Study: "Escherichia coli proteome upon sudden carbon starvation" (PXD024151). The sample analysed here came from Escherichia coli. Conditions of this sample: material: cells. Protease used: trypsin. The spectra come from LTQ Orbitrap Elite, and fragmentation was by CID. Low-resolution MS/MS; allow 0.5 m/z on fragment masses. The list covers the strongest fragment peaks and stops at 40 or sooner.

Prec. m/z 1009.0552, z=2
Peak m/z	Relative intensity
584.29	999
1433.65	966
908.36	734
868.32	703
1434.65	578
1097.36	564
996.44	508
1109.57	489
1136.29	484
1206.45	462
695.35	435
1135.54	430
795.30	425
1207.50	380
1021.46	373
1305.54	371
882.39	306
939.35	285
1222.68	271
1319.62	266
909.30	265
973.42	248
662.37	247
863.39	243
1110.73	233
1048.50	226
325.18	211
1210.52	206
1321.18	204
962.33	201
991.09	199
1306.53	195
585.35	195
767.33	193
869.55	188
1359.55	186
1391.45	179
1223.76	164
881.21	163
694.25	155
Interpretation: (-17.03)-QPFSNTHLINGIQPNLLK - highly likely
Elemental formula: C92H145N25O26
Precursor mass error: +8.2 ppm
Bonds covered: 6 of 17
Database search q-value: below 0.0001
Protein match: NADH-quinone oxidoreductase subunit F (nuoF, P31979)
Residues: 425-442
Protein's organism: Escherichia coli
Precursor neutral mass: 2016.096 Da
Marked peaks: 584.29 (y5), 585.35 (y5 isotope), 695.35 (y6-NH3), 767.33 (a7), 795.30 (b7), 882.39 (y8), 908.36 (b8), 909.30 (b8 isotope), 996.44 (y9), 1021.46 (b9), 1109.57 (y10), 1110.73 (y10 isotope), 1135.54 (b10), 1222.68 (y11), 1223.76 (y11 isotope), 1305.54 (b12), 1306.53 (b12 isotope), 1433.65 (b13), 1434.65 (b13 isotope)